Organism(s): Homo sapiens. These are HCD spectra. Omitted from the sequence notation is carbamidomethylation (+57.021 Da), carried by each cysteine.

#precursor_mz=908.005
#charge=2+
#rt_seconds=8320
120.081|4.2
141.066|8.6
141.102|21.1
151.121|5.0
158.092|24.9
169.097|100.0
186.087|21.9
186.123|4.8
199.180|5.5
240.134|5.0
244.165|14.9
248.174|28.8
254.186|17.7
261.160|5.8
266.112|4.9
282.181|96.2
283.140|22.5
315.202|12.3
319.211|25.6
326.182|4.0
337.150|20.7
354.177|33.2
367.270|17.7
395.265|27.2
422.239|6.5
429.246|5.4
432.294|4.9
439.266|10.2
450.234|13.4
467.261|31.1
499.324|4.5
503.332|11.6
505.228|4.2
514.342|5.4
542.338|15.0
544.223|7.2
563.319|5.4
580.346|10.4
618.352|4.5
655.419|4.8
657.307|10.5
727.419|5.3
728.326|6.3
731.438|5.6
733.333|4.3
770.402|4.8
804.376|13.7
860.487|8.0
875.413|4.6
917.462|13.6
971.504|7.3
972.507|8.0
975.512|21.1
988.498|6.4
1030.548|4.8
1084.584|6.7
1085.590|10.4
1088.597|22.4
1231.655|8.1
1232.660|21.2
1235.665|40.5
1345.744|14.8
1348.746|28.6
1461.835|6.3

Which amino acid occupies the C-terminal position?
Lysine, K.

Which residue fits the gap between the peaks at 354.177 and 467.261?
It works out to 113.084, which fits leucine or isoleucine (L/I) (residue mass 113.084).

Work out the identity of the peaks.
y11 at 1235.665; b4 at 354.177; b5 at 467.261; y12 at 1348.746; a2 at 158.092; b3 at 283.140; y10 at 1088.597; b2 at 186.087; y9 at 975.512; b4-17 at 337.150; internal-PAIIF at 542.338; b5-17 at 450.234; y5 at 503.332; b6 at 580.346; y8 at 860.487; b10 at 1084.584; y13 at 1461.835; y7 at 731.438; b6-17 at 563.319; b7 at 727.419; internal-APA at 240.134; b3-17 at 266.112; y4 at 432.294; internal-PAIIFI at 655.419; y6 at 618.352; imm. F at 120.081

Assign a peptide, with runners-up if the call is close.
NAPAIIFIDEIDAIATK
Confidence: 90%

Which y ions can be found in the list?
y4, y5, y6, y7, y8, y9, y10, y11, y12 and y13.

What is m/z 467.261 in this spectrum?
m/z 467.261 is b5: the first 5 residues (NAPAI), charge 1+.

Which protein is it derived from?
26S proteasome regulatory subunit 6B (PSMC4, P43686), residues 257 to 273.